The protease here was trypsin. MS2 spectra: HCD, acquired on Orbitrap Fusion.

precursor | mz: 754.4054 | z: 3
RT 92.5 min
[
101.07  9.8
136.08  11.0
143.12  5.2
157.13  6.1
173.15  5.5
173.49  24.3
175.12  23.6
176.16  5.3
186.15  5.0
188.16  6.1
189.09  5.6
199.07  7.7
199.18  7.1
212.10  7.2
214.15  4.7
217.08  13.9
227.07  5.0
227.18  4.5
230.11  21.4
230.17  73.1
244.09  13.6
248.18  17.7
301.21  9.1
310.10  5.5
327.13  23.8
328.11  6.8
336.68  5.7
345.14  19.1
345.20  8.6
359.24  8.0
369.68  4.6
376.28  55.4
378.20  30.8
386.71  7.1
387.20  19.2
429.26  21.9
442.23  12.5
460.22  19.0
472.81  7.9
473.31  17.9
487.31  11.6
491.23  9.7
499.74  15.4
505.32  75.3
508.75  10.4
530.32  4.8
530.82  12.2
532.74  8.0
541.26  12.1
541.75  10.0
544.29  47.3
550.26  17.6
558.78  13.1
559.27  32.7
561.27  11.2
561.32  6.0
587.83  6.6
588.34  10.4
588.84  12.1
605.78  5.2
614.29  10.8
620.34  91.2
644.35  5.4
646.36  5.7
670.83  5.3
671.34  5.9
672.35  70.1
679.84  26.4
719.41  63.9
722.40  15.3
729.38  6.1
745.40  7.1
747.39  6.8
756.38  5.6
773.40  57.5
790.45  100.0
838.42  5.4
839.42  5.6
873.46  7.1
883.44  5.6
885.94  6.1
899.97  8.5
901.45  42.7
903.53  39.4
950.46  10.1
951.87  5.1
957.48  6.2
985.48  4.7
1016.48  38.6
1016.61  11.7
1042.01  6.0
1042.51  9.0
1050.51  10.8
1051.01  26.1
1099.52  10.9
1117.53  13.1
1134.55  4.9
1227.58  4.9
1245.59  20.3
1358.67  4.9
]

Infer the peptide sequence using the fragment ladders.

With m/z 754.4054 and charge 3+, the precursor has a neutral mass of 2260.194 Da.

y ladder from the C-terminus, baseline water + proton = 19.018:
y1 376.28: +357.26 = K(+229.16)
y2 505.32: +129.04 = E
y3 620.34: +115.02 = D
y4 719.41: +99.07 = V
y5 790.45: +71.04 = A
y6 903.53: +113.08 = L/I
y7 1016.61: +113.08 = L/I
Subtracting the last y ion from MH+: 1244.59 = a gap, left open

With a proton (1.007) as the starting point, the b ladder from the N-terminus reads:
b1 301.21: +300.20 = A with the terminal +229.16
b2 429.26: +128.05 = Q
b3 544.29: +115.03 = D
b4 672.35: +128.06 = Q
b5 773.40: +101.05 = T
b6 901.45: +128.05 = Q
b7 1016.48: +115.03 = D
b8 1117.53: +101.05 = T
b9 1245.59: +128.06 = Q
b10 1358.67: +113.08 = L/I

Result: [TMT6plex]-AQDQTQDTQLIAVDEK[TMT6plex], 2260.195 Da (calculated). The mass differences alone cannot distinguish L from I.

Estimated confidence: 0.99
Fragment matches: y5 (790.45); y3 (620.34); y2 (505.32); cleaved tag (230.17); b4 (672.35); y4 (719.41); b5 (773.40); y1 (376.28); b3 (544.29); b6 (901.45); y6 (903.53); b7 (1016.48); internal DQT-18 (327.13); b2 (429.26); internal QT (230.11); b9 (1245.59); internal DQT (345.14); internal DT (217.08); internal QD (244.09); b8 (1117.53); y7 (1016.61); y2-18 (487.31); b8-18 (1099.52); Imm-Q (101.07); b1 (301.21); internal DT-18 (199.07); internal QT-18 (212.10); a5 (745.40); internal LI-28 (199.18); a6 (873.46); internal DT-28 (189.09); b6-18 (883.44); a4 (644.35); b9-18 (1227.58); b10 (1358.67); internal LI (227.18)